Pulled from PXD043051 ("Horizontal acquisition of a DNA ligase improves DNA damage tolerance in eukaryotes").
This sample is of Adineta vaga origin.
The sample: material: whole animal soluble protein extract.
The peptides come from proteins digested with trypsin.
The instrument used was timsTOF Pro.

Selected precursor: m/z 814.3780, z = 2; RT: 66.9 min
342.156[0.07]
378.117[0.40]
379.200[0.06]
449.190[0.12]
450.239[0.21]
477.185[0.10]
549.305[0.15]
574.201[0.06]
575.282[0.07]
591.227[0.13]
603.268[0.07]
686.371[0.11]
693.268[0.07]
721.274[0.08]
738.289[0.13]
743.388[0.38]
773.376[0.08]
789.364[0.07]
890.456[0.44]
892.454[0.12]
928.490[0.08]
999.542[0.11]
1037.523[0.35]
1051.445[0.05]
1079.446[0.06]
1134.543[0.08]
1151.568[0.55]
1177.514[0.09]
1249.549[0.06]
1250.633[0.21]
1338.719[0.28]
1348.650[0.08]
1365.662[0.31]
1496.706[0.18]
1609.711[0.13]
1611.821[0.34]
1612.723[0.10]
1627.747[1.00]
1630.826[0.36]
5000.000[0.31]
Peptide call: MMDVNFFGHVAMTK (99%)
Modifications: none; Theoretical neutral mass: 1626.7357 Da; Mass error: +3.5 ppm; Bonds covered: 11 of 13; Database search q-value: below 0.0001; Measured neutral mass: 1626.741 Da
Assignments:
  342.156 int. FGH
  378.117 b3
  379.200 y3
  449.190 a4
  450.239 y4
  477.185 b4
  549.305 y5
  574.201 b5-NH3
  591.227 b5
  686.371 y6
  721.274 b6-NH3
  738.289 b6
  743.388 y7
  890.456 y8
  1037.523 y9
  1051.445 a9
  1079.446 b9
  1134.543 y10-NH3
  1151.568 y10
  1249.549 b11
  1250.633 y11
  1348.650 y12-NH3
  1365.662 y12
  1496.706 y13
  1627.747 prec